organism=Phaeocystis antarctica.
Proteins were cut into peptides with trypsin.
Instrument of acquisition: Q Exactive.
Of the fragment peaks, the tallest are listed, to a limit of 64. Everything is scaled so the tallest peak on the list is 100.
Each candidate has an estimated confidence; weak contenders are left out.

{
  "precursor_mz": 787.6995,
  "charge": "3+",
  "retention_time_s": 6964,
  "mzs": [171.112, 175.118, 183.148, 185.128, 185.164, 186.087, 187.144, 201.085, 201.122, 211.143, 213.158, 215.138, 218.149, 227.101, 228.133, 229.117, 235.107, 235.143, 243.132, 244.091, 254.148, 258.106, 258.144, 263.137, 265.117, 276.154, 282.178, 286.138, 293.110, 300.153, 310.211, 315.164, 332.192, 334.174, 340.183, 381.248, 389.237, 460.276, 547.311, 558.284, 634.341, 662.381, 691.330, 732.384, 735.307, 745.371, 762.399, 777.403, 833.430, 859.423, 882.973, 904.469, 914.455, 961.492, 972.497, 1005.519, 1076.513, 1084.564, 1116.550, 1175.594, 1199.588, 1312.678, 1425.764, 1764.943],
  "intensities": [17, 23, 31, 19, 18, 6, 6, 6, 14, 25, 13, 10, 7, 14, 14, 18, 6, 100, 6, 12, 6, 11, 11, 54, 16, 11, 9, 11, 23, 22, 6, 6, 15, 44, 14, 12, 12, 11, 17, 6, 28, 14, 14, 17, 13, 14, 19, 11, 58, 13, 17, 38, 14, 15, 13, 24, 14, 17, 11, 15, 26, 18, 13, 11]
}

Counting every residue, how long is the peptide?
Its length is 21 residues.

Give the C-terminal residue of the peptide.
K, that is, lysine.

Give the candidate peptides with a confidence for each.
YVALDFDQEM(ox)QTAAQSSALEK [99%]

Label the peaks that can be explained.
171.112 (internal VA) | 185.128 (internal AL) | 201.122 (internal LD-CO) | 215.138 (internal LE-CO) | 229.117 (internal LD) | 235.143 (a2) | 243.132 (internal LE) | 244.091 (internal DQ) | 258.106 (internal QE) | 258.144 (y2-H2O) | 263.137 (b2) | 276.154 (y2) | 300.153 (internal ALD) | 334.174 (b3) | 389.237 (y3) | 460.276 (y4) | 547.311 (y5) | 558.284 (y11-H2O²⁺) | 634.341 (y6) | 745.371 (y7-NH3) | 762.399 (y7) | 833.430 (y8) | 904.469 (y9) | 1005.519 (y10) | 1116.550 (y11-NH3)

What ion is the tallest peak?
Peak m/z 235.143 -> a2: the first 2 residues (YV), charge 1+, minus CO.

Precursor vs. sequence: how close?
Theoretical m/z = 787.7020, thus error = -3.2 ppm.

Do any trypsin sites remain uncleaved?
Zero missed sites.

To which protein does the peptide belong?
Actin (PANT1444_LOCUS18605, A0A6T7U5C1), residues 219 to 239.